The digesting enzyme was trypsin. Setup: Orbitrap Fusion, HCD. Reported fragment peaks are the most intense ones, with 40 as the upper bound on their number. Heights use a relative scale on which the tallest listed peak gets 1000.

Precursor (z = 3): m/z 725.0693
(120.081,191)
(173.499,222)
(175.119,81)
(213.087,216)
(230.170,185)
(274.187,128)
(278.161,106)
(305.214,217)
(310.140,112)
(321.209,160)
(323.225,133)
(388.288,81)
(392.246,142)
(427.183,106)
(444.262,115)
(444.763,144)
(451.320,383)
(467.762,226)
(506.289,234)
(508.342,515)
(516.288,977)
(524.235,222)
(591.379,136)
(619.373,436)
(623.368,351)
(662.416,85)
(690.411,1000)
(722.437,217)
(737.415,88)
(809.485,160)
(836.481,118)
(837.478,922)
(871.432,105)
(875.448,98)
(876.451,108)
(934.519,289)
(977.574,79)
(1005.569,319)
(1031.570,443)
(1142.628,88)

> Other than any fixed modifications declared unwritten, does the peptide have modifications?
Yes. The peptide carries the following: a TMTpro tag on the N-terminus and a TMTpro tag on K15.

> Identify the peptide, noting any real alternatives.
[TMTpro]-SNLAFPAHPPDVDGK[TMTpro]
Match probability: 99%

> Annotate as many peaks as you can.
120.081 immonium F | 213.087 int. PD | 305.214 intact tag | 310.140 int. PPD | 392.246 b1 | 427.183 int. PDVD | 451.320 y1 | 467.762 y6^2 | 506.289 b2 | 508.342 y2 | 516.288 y7^2 | 524.235 int. PPDVD | 591.379 a3 | 619.373 b3 | 623.368 y3 | 662.416 a4 | 690.411 b4 | 722.437 y4 | 809.485 a5 | 837.478 b5 | 977.574 a7 | 1005.569 b7 | 1031.570 y7 | 1142.628 b8

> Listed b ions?
b1, b2, b3, b4, b5, b7 and b8.

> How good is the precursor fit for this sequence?
The mass error is +1.7 ppm, as the calculated m/z is 725.0681.

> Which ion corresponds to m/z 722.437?
mz=722.437; ion=y4; description=the last 4 residues (VDGK), charge 1+